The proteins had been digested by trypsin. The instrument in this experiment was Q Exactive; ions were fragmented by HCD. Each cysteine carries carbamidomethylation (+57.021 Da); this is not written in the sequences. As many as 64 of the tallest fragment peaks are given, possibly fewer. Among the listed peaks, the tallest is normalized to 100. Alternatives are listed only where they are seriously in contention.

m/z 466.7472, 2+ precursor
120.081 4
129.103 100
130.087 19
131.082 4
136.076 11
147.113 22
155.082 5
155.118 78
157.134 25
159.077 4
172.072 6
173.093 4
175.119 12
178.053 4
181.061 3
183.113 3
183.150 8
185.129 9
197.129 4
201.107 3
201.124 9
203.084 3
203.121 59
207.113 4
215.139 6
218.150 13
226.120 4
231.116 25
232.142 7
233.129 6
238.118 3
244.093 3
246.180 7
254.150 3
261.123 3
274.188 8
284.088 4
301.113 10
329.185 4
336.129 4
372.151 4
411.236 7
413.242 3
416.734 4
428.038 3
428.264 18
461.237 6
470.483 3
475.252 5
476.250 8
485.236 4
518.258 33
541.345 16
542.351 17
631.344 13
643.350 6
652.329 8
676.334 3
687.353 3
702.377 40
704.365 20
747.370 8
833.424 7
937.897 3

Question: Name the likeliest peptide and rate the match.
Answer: VMAIGNEAK
Estimated confidence: very high
Next best: none close

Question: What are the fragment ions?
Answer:
- 129.103: y(1)-H2O
- 130.087: y(1)-NH3
- 147.113: y(1)
- 201.124: y(2)-NH3
- 203.121: a(2)
- 218.150: y(2)
- 231.116: b(2)
- 301.113: internal-GNE
- 329.185: y(3)-H2O
- 372.151: internal-GNEA
- 461.237: y(4)
- 518.258: y(5)
- 631.344: y(6)
- 702.377: y(7)
- 833.424: y(8)

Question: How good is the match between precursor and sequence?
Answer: Theoretical m/z 466.7471; mass error +0.2 ppm.

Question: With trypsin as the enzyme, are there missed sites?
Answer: None were missed.

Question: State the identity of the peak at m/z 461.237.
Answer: That peak, m/z 461.237, is y(4): the last 4 residues (NEAK), charge 1+.

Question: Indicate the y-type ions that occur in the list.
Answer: y1, y2, y4, y5, y6, y7 and y8.